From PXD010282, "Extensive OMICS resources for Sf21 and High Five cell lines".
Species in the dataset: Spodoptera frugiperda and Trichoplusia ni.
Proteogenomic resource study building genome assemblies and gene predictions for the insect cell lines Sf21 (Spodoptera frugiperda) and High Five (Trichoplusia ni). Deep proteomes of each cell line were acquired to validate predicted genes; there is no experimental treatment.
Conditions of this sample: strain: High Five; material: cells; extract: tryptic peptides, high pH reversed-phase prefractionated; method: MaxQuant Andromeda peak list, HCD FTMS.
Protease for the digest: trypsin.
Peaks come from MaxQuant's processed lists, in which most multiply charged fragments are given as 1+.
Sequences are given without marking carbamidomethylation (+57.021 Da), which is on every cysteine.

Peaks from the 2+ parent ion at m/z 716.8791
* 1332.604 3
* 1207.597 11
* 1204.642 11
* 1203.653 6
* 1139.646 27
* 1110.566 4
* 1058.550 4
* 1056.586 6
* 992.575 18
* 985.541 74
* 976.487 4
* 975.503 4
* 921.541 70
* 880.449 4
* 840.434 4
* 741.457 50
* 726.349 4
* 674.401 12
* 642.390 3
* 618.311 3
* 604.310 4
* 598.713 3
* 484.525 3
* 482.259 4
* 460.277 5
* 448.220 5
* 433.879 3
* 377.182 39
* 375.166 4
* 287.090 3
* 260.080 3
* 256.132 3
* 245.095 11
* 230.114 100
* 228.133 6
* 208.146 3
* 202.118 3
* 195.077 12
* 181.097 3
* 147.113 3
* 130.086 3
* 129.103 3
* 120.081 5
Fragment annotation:
imm. F: 120.081
y1-H2O+: 129.103
y1-NH3+: 130.086
y1+: 147.113
a2+: 202.118
b2+: 230.114
internal-PM(+15.99): 245.095
b3+: 377.182
b4+: 448.220
y4+: 460.277
internal-PIAEA: 482.259
y7+: 741.457
y9-CH4SO+: 921.541
y9+: 985.541
y10-CH4SO+: 992.575
y10+: 1056.586
y11-CH4SO+: 1139.646
y11+: 1203.653
Suggested sequence: TQFAPM(+15.99)PIAEAIK
P(correct): 95%
Close rivals: none found
Theoretical neutral mass: 1431.7432 Da; Precursor mass error: +0.3 ppm; Backbone bonds with an ion: 6 of 12; Protein match: 5'-3' exoribonuclease (LOC113504793, A0A7E5WQL7); Location: 434-446; Taxon: Trichoplusia ni; Precursor neutral mass: 1431.744 Da